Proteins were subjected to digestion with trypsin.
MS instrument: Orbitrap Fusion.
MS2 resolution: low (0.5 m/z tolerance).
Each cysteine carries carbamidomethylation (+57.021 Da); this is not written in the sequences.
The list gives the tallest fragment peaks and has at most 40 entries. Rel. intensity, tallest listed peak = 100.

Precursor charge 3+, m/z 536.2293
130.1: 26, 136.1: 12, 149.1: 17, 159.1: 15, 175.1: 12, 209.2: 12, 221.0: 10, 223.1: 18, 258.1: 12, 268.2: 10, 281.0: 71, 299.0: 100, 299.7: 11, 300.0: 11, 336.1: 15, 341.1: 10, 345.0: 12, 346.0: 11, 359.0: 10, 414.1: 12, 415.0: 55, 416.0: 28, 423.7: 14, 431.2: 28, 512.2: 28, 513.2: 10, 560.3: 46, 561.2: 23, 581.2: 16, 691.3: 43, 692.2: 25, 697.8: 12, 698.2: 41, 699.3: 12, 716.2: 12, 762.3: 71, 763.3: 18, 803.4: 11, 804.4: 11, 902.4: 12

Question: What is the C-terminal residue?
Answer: R = arginine.

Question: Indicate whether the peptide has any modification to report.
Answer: Yes. On the peptide: oxidation on M7.

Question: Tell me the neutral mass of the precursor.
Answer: 1605.666 Da; that is (m/z − 1.00728) times 3.

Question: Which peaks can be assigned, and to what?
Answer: 159.1 [imm W]; 175.1 [y1]; 209.2 [b2]; 431.2 [y3]; 512.2 [b5]; 513.2 [b5+i]; 560.3 [y4]; 691.3 [y5]; 698.2 [b6]; 699.3 [b6+i]; 762.3 [y6]; 763.3 [y6+i]

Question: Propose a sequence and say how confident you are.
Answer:
1) HATSDWM(ox)AMEQQR (99%)

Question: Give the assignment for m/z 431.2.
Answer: The ion y3 gives the peak at m/z 431.2; it corresponds to the last 3 residues (QQR), charge 1+.

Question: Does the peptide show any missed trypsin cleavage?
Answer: No missed cleavages.

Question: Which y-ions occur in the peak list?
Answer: y1, y3, y4, y5 and y6.